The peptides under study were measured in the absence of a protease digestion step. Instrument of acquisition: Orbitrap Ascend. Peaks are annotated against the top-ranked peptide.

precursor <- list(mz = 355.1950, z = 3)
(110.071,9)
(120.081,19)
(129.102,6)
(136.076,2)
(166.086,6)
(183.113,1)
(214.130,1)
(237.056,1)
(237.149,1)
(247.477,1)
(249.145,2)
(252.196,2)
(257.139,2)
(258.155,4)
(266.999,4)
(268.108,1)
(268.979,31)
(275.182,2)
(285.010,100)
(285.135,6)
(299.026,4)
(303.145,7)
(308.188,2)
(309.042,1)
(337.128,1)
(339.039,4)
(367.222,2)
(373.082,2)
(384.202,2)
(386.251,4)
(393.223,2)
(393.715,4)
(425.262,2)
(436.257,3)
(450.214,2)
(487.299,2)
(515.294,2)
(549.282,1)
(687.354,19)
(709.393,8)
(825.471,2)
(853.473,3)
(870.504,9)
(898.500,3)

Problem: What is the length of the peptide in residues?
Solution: 8 residues long.

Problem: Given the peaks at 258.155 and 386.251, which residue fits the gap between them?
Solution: gap=128.096; residue=lysine (K); residue mass=128.095

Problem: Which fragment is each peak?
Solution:
  166.086 y1
  303.145 y2
  450.214 y3
  549.282 y4
  258.155 b2
  386.251 b3
  515.294 b4
  285.135 y2-H2O
  249.145 b4-H2O++
  487.299 a4
  384.202 int(VFH)
  110.071 immonium H
  120.081 immonium F

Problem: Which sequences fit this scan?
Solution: RTKEVFHF
Match confidence: 99%
Next best: -

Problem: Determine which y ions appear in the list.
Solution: y1, y2, y3 and y4.

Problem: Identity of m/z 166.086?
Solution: m/z 166.086 is due to y1, that is, the last residue (F), charge 1+.

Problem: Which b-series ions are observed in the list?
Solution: b2, b3 and b4.

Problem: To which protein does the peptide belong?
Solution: E3 ubiquitin-protein transferase MAEA (MAEA, Q7L5Y9), residues 380 to 387.